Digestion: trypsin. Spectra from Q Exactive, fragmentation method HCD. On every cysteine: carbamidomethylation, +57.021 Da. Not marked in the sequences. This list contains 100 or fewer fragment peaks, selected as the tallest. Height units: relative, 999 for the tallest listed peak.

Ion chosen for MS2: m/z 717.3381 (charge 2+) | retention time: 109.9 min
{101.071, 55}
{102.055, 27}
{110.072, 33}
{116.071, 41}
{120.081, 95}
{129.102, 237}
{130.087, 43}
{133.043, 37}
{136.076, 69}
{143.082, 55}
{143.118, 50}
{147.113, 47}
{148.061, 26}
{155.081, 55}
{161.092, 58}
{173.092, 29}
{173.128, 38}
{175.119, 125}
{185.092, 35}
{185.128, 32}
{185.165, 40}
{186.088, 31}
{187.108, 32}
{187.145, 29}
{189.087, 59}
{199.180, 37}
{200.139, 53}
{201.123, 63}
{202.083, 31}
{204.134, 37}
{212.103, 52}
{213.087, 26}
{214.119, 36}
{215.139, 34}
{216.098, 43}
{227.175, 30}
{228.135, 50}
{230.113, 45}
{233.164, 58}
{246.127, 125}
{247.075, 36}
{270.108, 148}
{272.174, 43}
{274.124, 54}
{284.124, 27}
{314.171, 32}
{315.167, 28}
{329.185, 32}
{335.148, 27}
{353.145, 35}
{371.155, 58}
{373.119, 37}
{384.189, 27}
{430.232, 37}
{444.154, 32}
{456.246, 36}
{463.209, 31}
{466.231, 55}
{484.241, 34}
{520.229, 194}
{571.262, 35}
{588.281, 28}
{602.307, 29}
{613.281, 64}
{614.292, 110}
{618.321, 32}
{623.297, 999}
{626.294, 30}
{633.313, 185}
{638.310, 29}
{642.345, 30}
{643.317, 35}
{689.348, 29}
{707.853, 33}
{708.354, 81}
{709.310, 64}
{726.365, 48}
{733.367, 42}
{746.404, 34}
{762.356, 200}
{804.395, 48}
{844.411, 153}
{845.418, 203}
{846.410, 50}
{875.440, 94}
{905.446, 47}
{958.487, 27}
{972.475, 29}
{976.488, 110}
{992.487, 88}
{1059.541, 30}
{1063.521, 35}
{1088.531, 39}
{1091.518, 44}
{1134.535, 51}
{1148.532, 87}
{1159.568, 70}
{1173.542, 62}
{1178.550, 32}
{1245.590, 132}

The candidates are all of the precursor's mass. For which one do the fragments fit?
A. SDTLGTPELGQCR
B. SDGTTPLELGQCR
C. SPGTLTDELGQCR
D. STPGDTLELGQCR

Answer: D (STPGDTLELGQCR). Matched b and y fragment ions: 6 for A, 8 for B, 9 for C and 13 for D.

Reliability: secure, 99%
Fragment assignments: 101.07 = immonium Q; 102.06 = immonium E; 133.04 = immonium C(cam); 161.09 = a2; 175.12 = y1; 189.09 = b2; 270.11 = internal PGD; 335.15 = y2; 371.16 = internal TPGD; 463.21 = y3; 484.24 = internal PGDTL; 520.23 = y4; 613.28 = internal PGDTLE; 614.29 = y11-H2O^2; 623.30 = y11^2; 633.31 = y5; 762.36 = y6; 875.44 = y7; 976.49 = y8; 1091.52 = y9; 1148.53 = y10; 1245.59 = y11